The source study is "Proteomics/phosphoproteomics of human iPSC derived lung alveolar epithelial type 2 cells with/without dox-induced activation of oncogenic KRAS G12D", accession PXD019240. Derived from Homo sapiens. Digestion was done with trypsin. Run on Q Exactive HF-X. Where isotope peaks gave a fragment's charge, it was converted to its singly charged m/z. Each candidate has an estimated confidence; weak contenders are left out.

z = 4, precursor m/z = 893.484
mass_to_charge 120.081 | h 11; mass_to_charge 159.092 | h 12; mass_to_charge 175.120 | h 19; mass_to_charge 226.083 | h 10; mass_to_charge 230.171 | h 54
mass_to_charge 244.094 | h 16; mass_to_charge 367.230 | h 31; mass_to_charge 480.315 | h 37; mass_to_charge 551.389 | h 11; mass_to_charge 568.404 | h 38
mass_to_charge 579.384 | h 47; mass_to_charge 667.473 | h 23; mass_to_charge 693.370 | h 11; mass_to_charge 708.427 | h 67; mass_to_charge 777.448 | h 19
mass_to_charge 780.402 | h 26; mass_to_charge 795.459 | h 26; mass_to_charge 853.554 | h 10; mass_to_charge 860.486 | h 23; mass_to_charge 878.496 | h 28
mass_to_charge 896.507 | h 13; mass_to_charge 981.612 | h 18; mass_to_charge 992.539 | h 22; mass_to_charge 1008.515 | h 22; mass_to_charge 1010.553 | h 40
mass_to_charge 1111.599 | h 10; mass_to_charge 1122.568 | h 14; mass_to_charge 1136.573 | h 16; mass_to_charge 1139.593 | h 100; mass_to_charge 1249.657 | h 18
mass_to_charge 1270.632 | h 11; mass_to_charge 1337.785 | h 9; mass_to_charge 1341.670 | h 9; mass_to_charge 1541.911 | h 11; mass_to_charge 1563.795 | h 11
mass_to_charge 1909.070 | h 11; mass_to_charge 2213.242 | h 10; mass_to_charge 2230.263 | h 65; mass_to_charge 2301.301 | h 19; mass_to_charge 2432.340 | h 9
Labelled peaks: 175.120 [y1+ +R], 693.370 [y6+], 780.402 [y7+ +S], 1008.515 [y9+ +DL], 1136.573 [y10+ +Q], 1249.657 [y11+ +L], 1563.795 [y13+ +WQ], 2230.263 [y17+], 2301.301 [y18+ +A], 2432.340 [y19+ +M], 367.230 [b1+ +[TMT6plex]-H], 480.315 [b2+ +L], 579.384 [b3+ +V], 708.427 [b4+ +E], 795.459 [b5+ +S], 896.507 [b6+ +T], 1010.553 [b7+ +N], 1139.593 [b8+ +E], 1270.632 [b9+ +M], 1341.670 [b10+ +A], 1909.070 [b13+ +PLK[TMT6plex]], 2213.242 [y17-NH3+], 777.448 [b5-H2O+], 878.496 [b6-H2O+], 992.539 [b7-H2O+], 1122.568 [b8-NH3+], 551.389 [a3+], 1111.599 [a8+], 226.083 [int(NE-H2O)], 244.094 [int(NE)], 568.404 [int(PLK[TMT6plex])], 667.473 [int(PLK[TMT6plex]V)], 853.554 [int(PLK[TMT6plex]VW)], 981.612 [int(PLK[TMT6plex]VWQ)], 120.081 [imm. F], 159.092 [imm. W], 230.171 [intact tag]
Peptide: [TMT6plex]-HLVESTNEMAPLK[TMT6plex]VWQLQDLSFQTAAR (99%)
Elemental formula: C154[13C]8H258N40[15N]2O46S
Theoretical neutral mass: 3569.9070 Da
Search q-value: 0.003
Source protein: UDP-glucose:glycoprotein glucosyltransferase 1 (UGGT1, Q9NYU2)
Location: 307-333
Species: Homo sapiens
Measured neutral mass: 3569.907 Da
Residues whose order the peaks leave open: P11-K13, W15-Q16, D19-L20, F22-A26